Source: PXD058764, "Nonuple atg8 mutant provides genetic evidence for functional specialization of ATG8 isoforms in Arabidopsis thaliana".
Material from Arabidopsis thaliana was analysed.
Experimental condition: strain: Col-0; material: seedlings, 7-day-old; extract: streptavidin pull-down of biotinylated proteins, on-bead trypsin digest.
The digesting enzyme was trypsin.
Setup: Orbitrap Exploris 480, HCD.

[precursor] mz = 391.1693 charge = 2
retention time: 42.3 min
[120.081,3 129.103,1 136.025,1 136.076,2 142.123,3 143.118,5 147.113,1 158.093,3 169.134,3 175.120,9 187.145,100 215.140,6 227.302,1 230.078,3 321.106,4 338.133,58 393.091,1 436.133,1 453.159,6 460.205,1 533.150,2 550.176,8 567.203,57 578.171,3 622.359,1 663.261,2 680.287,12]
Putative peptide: TLGEGC(mmts)R
Certainty: medium, 80%
Observed mass: 780.324 Da
Fragment ions: 158.093 -> y1-NH3 | 175.120 -> y1 | 187.145 -> a2 | 215.140 -> b2 | 393.091 -> internal GEGC(mmts) | 550.176 -> y5-NH3 | 567.203 -> y5 | 663.261 -> y6-NH3 | 680.287 -> y6